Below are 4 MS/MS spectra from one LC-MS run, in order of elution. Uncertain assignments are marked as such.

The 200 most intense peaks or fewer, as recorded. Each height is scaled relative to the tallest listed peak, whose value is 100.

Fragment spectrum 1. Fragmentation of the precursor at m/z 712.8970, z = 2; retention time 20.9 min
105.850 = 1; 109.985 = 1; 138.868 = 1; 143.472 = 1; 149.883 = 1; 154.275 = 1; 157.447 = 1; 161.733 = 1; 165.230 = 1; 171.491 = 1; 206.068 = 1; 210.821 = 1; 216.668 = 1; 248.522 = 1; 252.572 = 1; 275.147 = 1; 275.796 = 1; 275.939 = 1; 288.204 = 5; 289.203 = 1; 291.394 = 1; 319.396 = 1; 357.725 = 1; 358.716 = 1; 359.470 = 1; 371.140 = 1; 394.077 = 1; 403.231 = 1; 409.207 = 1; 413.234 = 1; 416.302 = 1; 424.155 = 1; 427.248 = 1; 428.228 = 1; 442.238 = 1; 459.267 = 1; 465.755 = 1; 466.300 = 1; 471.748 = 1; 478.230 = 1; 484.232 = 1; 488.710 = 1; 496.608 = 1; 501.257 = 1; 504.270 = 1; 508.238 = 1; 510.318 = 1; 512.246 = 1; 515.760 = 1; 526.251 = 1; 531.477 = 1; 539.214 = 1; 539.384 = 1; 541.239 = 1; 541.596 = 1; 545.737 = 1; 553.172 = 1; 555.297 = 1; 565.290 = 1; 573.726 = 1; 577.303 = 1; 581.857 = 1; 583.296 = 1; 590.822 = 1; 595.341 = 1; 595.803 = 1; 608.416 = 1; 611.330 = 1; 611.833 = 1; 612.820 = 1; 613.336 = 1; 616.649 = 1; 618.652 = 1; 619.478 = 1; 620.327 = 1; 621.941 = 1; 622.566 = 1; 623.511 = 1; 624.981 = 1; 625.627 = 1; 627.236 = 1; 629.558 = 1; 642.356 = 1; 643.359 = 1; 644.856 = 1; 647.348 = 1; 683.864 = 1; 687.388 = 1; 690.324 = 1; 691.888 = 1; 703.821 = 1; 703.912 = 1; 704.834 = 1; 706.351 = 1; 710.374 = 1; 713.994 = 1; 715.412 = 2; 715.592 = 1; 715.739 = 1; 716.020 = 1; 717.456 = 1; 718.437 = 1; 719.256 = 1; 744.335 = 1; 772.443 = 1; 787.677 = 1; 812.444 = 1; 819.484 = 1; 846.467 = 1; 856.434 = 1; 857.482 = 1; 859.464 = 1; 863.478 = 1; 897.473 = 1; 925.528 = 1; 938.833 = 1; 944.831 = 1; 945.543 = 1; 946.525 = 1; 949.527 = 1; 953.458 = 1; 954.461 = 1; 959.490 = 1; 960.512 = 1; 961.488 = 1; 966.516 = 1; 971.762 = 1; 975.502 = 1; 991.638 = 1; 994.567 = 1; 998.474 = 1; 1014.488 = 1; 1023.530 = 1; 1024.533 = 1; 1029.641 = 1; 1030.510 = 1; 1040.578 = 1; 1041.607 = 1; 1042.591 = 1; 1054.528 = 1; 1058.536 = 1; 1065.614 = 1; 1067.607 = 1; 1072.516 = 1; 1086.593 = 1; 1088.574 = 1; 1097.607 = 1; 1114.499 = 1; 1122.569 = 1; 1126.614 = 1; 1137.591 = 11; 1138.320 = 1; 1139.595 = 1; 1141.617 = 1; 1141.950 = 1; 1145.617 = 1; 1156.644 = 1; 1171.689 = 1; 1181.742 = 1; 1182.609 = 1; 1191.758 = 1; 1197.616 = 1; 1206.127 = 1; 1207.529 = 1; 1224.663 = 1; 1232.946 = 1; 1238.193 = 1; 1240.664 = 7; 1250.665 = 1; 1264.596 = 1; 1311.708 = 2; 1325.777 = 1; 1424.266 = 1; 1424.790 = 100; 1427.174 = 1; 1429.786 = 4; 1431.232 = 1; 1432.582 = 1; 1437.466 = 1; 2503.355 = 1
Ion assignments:
| m/z | ion |
|---|---|
| 288.20 | y2 |
| 403.23 | y3 |
| 442.24 | y4-H2O |
| 466.30 | b5 |
| 515.76 | y9++ |
| 595.34 | b6 |
| 611.83 | y11-H2O++ |
| 647.35 | y12-H2O++ |
| 710.37 | b7 |
| 715.41 | y6 |
| 812.44 | y7-H2O |
| 959.49 | y8 |
| 1137.59 | b11 |
| 1240.66 | y11 |
| 1250.67 | b12 |
| 1311.71 | y12 |
| 1424.79 | precursor |
Call: LAPLAEDVRGN[Deamidated]LR
Estimated confidence: uncertain
Measured neutral mass: 1423.779 Da

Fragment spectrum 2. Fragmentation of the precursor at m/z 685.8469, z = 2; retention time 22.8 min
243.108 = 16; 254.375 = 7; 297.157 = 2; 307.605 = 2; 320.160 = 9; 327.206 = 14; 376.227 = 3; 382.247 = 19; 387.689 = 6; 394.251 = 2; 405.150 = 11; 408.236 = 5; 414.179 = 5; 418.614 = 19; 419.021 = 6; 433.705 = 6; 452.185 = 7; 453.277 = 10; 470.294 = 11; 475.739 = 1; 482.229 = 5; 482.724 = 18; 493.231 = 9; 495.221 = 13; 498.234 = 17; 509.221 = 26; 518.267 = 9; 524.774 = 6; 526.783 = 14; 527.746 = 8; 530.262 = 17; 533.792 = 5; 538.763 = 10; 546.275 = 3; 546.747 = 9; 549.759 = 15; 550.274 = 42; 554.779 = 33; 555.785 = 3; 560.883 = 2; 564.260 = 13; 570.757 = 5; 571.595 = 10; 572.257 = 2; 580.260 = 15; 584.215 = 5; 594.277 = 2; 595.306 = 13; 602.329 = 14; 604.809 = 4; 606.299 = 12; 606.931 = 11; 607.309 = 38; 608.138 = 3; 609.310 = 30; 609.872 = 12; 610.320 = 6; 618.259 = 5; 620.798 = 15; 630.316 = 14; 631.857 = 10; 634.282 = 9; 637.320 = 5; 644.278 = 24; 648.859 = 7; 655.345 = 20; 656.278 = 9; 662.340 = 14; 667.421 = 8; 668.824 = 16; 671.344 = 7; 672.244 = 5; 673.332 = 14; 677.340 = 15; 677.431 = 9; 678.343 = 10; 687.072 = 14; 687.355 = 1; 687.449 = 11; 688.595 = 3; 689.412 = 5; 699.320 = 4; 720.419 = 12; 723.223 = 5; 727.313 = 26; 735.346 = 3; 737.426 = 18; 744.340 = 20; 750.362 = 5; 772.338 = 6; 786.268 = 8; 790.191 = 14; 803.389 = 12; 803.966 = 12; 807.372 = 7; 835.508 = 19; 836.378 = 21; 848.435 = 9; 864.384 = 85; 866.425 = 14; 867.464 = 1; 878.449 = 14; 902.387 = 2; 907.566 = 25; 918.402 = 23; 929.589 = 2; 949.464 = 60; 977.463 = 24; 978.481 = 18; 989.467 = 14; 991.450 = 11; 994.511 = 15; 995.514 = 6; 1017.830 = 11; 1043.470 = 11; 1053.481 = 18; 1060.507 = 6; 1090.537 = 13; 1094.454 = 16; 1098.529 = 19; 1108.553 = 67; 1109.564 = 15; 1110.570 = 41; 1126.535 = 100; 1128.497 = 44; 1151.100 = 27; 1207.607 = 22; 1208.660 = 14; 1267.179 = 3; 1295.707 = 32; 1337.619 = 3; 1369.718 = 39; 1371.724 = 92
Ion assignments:
| m/z | ion |
|---|---|
| 320.16 | b3 |
| 382.25 | y3 |
| 453.28 | y4 |
| 495.22 | b9++ |
| 546.28 | y10-NH3++ |
| 554.78 | y10++ |
| 595.31 | y11-H2O++ |
| 634.28 | b6 |
| 677.34 | precursor-NH3++ |
| 848.44 | y7-H2O |
| 918.40 | b8 |
| 977.46 | y8-NH3 |
| 989.47 | b9 |
| 994.51 | y8 |
| 995.51 | y8 isotope |
| 1090.54 | y10-H2O |
| 1108.55 | y10 |
| 1109.56 | y10 isotope |
| 1207.61 | y11 |
Call: YVGGQEHFAHLL
Estimated confidence: secure
Formula: C64H91N17O17
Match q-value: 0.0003
Protein's organism: Homo sapiens
Measured neutral mass: 1369.679 Da
Peptide ends: one end was not made by the enzyme

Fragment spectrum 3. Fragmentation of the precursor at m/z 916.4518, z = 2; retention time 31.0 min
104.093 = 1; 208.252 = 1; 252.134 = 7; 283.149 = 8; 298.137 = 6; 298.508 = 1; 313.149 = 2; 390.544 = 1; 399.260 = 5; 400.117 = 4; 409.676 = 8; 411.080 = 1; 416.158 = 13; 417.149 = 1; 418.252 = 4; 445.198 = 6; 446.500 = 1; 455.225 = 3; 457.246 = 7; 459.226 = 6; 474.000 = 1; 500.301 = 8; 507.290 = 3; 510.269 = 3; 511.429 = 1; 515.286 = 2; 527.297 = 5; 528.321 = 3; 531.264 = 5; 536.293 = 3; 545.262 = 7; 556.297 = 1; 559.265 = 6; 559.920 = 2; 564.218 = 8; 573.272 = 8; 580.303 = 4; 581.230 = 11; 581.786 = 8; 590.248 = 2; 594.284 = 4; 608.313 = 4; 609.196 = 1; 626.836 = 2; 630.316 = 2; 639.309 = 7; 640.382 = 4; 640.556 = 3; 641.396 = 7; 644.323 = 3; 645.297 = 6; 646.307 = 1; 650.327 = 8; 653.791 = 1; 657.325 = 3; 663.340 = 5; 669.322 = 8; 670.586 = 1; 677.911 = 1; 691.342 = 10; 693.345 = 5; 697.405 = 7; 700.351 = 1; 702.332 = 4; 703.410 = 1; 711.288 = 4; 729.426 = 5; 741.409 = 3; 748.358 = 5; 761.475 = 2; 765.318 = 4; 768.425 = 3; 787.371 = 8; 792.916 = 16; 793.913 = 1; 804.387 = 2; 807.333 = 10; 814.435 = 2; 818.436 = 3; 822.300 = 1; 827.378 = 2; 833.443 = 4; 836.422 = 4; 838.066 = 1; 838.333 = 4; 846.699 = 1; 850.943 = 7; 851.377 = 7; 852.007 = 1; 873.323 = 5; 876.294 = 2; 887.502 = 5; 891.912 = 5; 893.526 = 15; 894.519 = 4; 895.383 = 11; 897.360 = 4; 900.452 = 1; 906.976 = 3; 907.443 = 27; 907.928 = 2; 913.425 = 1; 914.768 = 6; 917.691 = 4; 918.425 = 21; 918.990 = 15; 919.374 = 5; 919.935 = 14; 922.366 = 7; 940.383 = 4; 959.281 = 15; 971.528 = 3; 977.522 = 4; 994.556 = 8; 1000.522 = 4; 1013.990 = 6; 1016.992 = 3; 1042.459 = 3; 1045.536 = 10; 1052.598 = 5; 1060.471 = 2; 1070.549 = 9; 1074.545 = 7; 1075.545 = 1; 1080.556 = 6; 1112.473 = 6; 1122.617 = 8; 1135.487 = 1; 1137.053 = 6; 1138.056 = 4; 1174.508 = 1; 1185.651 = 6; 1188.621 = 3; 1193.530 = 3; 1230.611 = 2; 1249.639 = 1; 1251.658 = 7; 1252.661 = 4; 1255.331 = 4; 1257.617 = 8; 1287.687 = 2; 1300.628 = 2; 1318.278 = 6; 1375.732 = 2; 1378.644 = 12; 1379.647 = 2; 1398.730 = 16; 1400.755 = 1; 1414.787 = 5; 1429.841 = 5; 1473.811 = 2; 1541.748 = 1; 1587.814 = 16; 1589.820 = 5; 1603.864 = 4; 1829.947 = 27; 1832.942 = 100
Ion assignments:
| m/z | ion |
|---|---|
| 416.16 | y3-H2O |
| 510.27 | b4-NH3 |
| 527.30 | b4 |
| 564.22 | y4-NH3 |
| 581.23 | y4 |
| 640.38 | b5 |
| 697.41 | b6 |
| 792.92 | b13++ |
| 838.33 | y6 |
| 851.38 | y14-NH3++ |
| 893.53 | b8 |
| 907.44 | precursor-H2O++ |
| 907.93 | precursor-NH3++ |
| 922.37 | y7-NH3 |
| 977.52 | b9-NH3 |
| 994.56 | b9 |
| 1122.62 | b10 |
| 1135.49 | y9 |
| 1174.51 | y10-H2O |
| 1251.66 | b11 |
| 1252.66 | b11 isotope |
| 1398.73 | b12 |
Call: LREQLGPVTQEFWDN
Estimated confidence: secure
Formula: C82H122N22O26
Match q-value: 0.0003
Protein's organism: Homo sapiens
Measured neutral mass: 1830.889 Da
Peptide ends: one end was not made by the enzyme

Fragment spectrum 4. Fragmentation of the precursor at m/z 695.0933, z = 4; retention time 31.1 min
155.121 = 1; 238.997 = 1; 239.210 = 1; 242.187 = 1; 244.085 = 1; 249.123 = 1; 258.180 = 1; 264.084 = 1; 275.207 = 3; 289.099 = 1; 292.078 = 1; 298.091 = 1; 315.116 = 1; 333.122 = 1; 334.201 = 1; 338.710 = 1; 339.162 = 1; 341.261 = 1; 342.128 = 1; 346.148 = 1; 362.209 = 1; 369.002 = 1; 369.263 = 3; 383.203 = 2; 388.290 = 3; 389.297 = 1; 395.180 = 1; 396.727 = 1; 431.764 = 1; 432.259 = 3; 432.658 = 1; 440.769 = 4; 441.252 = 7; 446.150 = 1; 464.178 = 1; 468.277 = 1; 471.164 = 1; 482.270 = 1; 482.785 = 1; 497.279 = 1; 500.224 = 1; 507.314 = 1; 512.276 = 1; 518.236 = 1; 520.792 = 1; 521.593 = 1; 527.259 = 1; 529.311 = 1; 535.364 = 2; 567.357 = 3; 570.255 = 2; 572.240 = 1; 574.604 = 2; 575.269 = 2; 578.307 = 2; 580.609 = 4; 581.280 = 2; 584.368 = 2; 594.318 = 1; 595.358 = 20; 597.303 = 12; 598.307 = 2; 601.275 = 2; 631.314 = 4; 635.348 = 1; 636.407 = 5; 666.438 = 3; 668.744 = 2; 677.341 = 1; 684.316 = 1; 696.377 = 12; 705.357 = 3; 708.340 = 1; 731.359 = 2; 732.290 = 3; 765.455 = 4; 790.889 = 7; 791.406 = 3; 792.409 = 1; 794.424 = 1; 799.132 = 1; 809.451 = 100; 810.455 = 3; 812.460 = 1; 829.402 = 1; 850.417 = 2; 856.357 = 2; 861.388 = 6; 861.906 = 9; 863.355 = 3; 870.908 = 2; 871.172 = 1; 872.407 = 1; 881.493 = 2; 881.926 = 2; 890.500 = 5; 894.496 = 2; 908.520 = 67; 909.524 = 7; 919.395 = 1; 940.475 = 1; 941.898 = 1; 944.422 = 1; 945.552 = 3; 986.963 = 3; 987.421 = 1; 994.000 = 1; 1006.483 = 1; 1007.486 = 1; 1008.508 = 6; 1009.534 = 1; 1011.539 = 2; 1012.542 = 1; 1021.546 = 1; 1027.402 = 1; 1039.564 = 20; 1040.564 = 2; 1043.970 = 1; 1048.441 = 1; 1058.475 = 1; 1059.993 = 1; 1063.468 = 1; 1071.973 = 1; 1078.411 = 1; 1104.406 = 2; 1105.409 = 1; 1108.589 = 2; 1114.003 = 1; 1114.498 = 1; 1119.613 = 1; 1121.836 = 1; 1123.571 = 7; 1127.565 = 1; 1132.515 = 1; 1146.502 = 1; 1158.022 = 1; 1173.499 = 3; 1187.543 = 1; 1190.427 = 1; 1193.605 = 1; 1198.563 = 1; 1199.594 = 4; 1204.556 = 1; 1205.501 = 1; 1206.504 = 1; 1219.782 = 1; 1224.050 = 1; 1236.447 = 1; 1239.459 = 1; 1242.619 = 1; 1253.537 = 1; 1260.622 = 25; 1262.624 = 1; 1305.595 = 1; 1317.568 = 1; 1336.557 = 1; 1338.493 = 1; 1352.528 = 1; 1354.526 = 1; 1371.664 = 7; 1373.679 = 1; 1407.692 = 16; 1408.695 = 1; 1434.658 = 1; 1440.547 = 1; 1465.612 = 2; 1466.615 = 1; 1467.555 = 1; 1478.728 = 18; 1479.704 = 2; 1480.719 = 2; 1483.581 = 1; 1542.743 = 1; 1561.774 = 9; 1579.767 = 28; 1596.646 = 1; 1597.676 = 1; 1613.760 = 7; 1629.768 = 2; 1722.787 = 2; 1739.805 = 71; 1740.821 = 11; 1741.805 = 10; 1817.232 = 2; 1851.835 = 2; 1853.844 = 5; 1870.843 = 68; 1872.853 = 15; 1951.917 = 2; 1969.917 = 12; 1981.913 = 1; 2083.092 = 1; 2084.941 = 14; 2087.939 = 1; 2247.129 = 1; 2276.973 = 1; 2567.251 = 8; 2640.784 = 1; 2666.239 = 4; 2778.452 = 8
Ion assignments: none made
Call: none found
Measured neutral mass: 2776.344 Da

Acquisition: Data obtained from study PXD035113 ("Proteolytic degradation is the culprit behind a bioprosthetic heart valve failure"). The sample analysed here came from Homo sapiens. Proteolytic enzyme: trypsin. Instrument used: maXis.